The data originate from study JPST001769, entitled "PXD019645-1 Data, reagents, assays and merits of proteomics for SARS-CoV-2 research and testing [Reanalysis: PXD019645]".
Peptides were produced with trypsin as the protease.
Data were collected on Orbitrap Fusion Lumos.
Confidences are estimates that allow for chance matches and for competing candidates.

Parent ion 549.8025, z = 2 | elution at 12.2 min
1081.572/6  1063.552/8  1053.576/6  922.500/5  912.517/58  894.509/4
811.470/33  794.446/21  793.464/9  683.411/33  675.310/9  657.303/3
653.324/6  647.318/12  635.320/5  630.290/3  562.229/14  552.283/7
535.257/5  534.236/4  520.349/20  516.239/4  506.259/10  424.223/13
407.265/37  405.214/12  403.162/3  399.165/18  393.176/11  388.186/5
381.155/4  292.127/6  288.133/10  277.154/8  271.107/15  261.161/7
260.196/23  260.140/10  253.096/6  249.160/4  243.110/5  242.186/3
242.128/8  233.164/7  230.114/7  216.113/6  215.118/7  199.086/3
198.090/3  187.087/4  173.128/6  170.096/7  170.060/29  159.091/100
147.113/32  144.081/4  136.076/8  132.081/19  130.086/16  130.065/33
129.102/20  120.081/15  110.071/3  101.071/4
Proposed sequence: WTQYLFIK (99%)
Elemental formula: C56H79N11O12
Mass error: -0.5 ppm
Matched intensity: 70%
Cleavages seen: 7 of 7
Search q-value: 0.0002
Precursor neutral mass: 1097.590 Da
Order taken from the database: none
Fragment ions:
* 101.07 = imm Q
* 120.08 = imm F
* 129.10 = y1-H2O
* 130.09 = y1-NH3
* 136.08 = imm Y
* 147.11 = y1
* 159.09 = imm W
* 230.11 = int. TQ
* 233.16 = int. LF-CO
* 242.19 = y2-H2O
* 249.16 = int. YL-CO
* 260.14 = a2
* 260.20 = y2
* 261.16 = int. LF
* 277.15 = int. YL
* 288.13 = b2
* 292.13 = int. QY
* 393.18 = int. TQY
* 399.17 = b3-NH3
* 405.21 = int. QYL
* 407.27 = y3
* 424.22 = int. YLF
* 506.26 = int. TQYL
* 520.35 = y4
* 552.28 = int. QYLF
* 562.23 = b4-NH3
* 675.31 = b5-NH3
* 683.41 = y5
* 794.45 = y6-NH3
* 811.47 = y6
* 894.51 = y7-H2O
* 912.52 = y7